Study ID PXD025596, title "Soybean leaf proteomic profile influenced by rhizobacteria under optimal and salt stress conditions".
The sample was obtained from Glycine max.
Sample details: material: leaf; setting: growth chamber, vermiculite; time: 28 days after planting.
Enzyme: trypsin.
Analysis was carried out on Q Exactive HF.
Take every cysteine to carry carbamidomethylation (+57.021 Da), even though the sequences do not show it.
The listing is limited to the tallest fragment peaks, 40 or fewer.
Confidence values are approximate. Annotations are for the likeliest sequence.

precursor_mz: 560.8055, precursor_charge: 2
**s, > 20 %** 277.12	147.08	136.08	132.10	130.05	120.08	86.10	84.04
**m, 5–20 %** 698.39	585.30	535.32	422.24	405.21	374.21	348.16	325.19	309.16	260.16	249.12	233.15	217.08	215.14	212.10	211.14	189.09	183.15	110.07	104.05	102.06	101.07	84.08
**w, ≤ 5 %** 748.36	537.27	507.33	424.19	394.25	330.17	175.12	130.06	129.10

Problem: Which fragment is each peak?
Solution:
mz,ion
86.10,imm. L/I
147.08,y1
130.05,y1-NH3
136.08,imm. Y
84.04,imm. Q-NH3
212.10,internal-PN
260.16,y2
374.21,internal-PLY
211.14,b2
101.07,imm. Q
698.39,b6
422.24,b4
325.19,b3
183.15,a2
309.16,internal-PNP
585.30,internal-PNPLY
535.32,b5
405.21,b4-NH3
537.27,internal-PLYY
507.33,a5
394.25,a4

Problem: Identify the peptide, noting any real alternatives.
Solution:
1. LPNPLYYIQ	99%

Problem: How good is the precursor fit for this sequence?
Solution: Calc. m/z 560.8055, error 0.0 ppm.

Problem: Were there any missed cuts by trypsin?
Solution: Missed sites: 0.

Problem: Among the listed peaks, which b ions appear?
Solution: b2, b3, b4, b5 and b6.

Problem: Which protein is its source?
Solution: Stem 28 kDa glycoprotein (VSPA, P15490), residues 246 to 254; it is shared, with other genes numbering 1.